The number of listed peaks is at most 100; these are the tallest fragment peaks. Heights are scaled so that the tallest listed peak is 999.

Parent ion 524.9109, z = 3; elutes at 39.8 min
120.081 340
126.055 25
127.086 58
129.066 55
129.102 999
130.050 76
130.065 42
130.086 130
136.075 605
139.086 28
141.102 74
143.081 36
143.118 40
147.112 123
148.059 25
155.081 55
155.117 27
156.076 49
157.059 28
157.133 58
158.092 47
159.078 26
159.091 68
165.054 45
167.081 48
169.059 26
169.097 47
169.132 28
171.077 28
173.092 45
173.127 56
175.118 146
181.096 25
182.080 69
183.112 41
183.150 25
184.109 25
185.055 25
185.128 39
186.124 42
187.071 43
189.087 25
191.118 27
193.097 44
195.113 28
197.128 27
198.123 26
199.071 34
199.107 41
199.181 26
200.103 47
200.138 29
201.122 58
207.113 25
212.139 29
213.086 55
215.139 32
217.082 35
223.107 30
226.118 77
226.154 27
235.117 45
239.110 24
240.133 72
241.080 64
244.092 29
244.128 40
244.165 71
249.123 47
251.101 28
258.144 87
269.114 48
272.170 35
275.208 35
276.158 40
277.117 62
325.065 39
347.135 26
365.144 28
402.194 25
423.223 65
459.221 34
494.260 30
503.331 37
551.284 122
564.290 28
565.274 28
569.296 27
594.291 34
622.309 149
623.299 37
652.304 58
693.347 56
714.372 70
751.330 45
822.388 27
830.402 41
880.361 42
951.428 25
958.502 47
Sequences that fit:
  KTGDGYEEAAGAFEK (0.99)
Modified residues: none
Chemical formula: C68H101N17O26
Error: +0.3 ppm
Bonds covered: 11 of 14
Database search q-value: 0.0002
Precursor neutral mass: 1571.711 Da
Stretches of unproven order: K1-D4
Peak annotations: Imm-F = 120.081; y_1-H2O = 129.102; y_1-NH3 = 130.086; Imm-Y = 136.075; y_1 = 147.112; int. AAG = 200.103; b_2-H2O = 212.139; y_2-H2O = 258.144; y_2 = 276.158; b_4 = 402.194; y_3 = 423.223; b_5 = 459.221; y_4 = 494.260; y_5 = 551.284; y_6 = 622.309; y_7 = 693.347; b_7 = 751.330; y_8 = 822.388; b_8 = 880.361; y_9 = 951.428

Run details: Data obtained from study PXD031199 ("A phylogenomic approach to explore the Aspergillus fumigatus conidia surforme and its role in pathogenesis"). Conditions of this sample: material: conidial surface peptides (trypsin shaving); medium: potato dextrose agar. The protease used was trypsin. Data acquired on Q Exactive HF.